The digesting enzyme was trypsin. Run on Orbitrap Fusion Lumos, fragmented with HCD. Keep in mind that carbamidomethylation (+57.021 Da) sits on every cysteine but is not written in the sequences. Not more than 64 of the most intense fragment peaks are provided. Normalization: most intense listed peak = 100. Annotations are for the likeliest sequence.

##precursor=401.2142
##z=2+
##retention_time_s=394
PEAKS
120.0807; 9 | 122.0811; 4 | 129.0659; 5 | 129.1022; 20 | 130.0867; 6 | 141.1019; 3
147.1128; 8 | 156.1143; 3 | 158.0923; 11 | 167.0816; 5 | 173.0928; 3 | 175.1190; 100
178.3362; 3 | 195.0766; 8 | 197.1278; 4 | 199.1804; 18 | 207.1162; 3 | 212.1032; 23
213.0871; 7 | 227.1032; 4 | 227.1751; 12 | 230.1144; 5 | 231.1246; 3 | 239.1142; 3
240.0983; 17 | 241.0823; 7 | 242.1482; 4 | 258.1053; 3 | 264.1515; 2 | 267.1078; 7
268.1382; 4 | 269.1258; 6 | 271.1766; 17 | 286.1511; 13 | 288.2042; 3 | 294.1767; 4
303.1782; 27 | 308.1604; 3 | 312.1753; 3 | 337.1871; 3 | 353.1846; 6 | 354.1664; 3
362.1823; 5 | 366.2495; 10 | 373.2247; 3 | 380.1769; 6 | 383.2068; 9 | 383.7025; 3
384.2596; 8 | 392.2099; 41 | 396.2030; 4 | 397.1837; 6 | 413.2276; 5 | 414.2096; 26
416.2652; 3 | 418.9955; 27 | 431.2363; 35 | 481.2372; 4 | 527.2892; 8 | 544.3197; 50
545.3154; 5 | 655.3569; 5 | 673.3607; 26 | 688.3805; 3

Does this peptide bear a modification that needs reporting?
The answer is no.

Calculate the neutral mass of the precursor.
By the relation M = (m/z − 1.00728) × 2, M is 800.414 Da.

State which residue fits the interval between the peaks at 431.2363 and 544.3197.
The gap comes to 113.0834. The residue that fits is leucine or isoleucine (L/I), residue mass 113.0841.

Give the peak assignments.
129.0659 is int. AG; 158.0923 is y1-17; 175.1190 is y1; 230.1144 is a2; 240.0983 is b2-18; 241.0823 is b2-17; 242.1482 is int. LQ; 258.1053 is b2; 264.1515 is y5-17(2+); 286.1511 is y3-17; 303.1782 is y3; 337.1871 is y6(2+); 353.1846 is b3-18; 354.1664 is b3-17; 392.2099 is parent-18(2+); 413.2276 is y4-18; 414.2096 is y4-17; 431.2363 is y4; 481.2372 is b4-18; 527.2892 is y5-17; 544.3197 is y5; 655.3569 is y6-18; 673.3607 is y6

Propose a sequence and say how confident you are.
QELQAGR, firm, 99%